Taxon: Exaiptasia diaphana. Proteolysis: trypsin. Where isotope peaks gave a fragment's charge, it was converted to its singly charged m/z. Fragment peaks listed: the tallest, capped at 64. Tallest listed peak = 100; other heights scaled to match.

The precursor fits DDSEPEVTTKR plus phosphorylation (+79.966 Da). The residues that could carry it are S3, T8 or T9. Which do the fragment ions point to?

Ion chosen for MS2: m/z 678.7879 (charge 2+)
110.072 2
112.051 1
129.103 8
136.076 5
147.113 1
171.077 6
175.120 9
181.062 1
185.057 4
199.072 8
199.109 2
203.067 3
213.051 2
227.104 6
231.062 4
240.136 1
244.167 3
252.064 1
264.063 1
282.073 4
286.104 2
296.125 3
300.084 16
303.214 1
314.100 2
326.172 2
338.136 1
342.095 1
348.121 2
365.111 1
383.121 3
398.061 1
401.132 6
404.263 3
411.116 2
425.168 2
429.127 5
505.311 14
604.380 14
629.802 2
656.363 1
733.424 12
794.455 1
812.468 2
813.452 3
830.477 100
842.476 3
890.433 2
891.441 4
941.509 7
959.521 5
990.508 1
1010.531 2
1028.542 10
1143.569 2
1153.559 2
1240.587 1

y4 at 505.311, y5 at 604.380 and y7 at 830.477 can be matched with the modification on S3, but not with it on T8. With the modification on S3 there is a fit to y4 at 505.311, y5 at 604.380 and y7 at 830.477; with it on T9 there is not. The residue carrying it is S3: DDS[Phospho]EPEVTTKR.

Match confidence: almost certain
Peak annotations: y1 (175.120) | y2 (303.214) | y3 (404.263) | y4 (505.311) | y5 (604.380) | y6 (733.424) | y7 (830.477) | y8 (959.521) | b2 (231.062) | b3 (398.061) | y7-H2O (812.468) | y7-NH3 (813.452) | y8-H2O (941.509) | y9-H3PO4 (1028.542) | y10-H3PO4 (1143.569) | b2-H2O (213.051) | b3-H3PO4 (300.084) | b4-H3PO4 (429.127) | a2 (203.067) | precursor-H3PO4²⁺ (629.802) | internal EP-CO (199.109) | internal EP (227.104) | internal PEV (326.172) | internal PEVTTK (656.363)